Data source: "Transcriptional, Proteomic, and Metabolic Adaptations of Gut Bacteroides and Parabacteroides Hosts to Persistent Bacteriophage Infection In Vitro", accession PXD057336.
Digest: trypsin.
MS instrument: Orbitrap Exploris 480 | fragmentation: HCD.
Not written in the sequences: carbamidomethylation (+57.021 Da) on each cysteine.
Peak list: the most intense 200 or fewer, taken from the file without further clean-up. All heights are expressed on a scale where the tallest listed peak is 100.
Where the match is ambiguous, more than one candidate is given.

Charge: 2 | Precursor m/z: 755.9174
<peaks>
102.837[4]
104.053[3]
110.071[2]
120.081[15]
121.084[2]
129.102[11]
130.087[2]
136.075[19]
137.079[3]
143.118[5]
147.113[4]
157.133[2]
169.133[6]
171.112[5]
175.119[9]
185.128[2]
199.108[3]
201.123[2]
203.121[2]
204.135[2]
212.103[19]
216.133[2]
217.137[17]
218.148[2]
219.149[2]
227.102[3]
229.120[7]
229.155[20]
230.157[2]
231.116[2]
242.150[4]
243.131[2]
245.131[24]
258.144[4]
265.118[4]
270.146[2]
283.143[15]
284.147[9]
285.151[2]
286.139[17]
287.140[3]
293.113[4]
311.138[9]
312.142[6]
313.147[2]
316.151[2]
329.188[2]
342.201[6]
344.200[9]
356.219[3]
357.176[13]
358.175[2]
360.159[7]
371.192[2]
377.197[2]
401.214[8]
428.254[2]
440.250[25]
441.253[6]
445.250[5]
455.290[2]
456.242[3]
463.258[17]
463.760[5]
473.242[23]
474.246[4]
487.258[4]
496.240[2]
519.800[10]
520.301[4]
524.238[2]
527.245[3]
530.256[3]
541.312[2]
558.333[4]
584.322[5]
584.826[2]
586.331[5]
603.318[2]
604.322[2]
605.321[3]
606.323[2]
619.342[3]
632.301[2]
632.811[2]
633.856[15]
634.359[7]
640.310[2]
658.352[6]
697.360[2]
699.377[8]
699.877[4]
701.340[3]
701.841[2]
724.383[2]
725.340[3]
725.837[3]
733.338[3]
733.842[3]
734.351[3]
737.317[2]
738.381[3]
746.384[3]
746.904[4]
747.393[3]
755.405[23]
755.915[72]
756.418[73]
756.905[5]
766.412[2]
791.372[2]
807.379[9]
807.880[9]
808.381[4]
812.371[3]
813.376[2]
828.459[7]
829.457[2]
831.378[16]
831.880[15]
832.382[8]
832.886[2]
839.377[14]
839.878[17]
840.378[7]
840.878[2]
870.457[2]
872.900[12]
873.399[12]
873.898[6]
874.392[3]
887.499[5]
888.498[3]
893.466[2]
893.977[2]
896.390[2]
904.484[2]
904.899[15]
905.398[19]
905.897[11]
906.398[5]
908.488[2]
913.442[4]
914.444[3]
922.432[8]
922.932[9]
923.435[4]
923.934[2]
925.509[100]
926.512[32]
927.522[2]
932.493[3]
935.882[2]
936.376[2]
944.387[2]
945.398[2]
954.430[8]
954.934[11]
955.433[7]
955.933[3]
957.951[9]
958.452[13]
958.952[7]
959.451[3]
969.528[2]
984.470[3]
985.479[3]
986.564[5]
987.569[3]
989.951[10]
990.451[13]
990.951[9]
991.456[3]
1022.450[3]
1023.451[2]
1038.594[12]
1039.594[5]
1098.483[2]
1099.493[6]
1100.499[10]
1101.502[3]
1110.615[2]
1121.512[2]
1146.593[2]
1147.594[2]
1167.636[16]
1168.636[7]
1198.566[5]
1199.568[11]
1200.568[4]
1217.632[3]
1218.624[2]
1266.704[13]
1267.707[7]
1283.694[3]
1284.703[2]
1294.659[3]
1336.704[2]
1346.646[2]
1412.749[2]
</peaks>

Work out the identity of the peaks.
y1 175.12; y3 401.21; y4 530.26; y5 658.35; y7 828.46; y8 925.51; y8(2+) 463.26; y9 1038.59; y9(2+) 519.80; y10 1167.64; y10(2+) 584.32; y11 1266.70; y11(2+) 633.86; y12(2+) 699.38; b2 245.13; b3 344.20; b4 473.24; b5 586.33; b10 1110.62; y8-NH3 908.49; a2 217.14; a4 445.25; a5 558.33; parent(2+) 755.92; internal VEL 342.20; internal MVE 360.16; immonium M 104.05; y8(2+) M+1 463.76; b4 M+1 474.25; y9(2+) M+1 520.30; y10(2+) M+1 584.83; y11(2+) M+1 634.36; y12(2+) M+1 699.88; parent(2+) M+1 756.42; y7 M+1 829.46; y8 M+1 926.51; y8 M+2 927.52; y9 M+1 1039.59; y10 M+1 1168.64; y11 M+1 1267.71

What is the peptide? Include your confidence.
IMVELPGIKEPER - almost certain, 99%